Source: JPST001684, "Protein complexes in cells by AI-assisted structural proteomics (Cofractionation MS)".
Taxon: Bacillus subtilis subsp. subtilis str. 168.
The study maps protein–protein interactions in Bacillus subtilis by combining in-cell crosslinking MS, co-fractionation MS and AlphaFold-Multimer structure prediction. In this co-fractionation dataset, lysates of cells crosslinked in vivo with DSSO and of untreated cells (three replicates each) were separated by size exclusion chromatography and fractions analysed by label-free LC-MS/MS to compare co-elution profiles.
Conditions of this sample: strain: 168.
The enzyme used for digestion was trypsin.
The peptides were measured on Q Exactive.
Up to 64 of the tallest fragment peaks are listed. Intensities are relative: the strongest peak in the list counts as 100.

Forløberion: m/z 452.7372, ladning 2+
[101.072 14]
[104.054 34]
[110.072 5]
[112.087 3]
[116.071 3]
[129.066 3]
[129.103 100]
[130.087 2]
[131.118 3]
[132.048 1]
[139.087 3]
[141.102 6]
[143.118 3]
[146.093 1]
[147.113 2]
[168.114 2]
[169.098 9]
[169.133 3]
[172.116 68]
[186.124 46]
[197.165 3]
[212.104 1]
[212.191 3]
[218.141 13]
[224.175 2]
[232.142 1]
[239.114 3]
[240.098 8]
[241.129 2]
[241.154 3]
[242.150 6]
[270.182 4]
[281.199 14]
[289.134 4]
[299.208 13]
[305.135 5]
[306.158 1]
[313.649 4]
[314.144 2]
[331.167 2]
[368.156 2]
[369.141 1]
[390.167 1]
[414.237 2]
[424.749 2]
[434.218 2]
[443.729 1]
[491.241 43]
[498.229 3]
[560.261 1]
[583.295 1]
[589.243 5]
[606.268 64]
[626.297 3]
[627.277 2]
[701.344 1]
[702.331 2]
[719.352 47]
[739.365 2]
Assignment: GKLN[+0.9840]GGAMR
Estimated probability: 0.99
Theoretical neutral mass: 903.4596 Da
Cleavages seen: 5 of 8
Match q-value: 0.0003
Protein: Glyceraldehyde-3-phosphate dehydrogenase 1 (gapA, P09124)
Location: 225-233
Measured neutral mass: 903.460 Da
Labelled peaks:
306.158 y2
434.218 y4
491.241 y5
606.268 y6
719.352 y7
186.124 b2
299.208 b3
414.237 b4
289.134 y2-17
589.243 y6-17
702.331 y7-17
168.114 b2-18
169.098 b2-17
281.199 b3-18
443.729 parent-18^2+
101.072 internal GA-28
129.066 internal GA
104.054 M immonium
112.087 R-17 immonium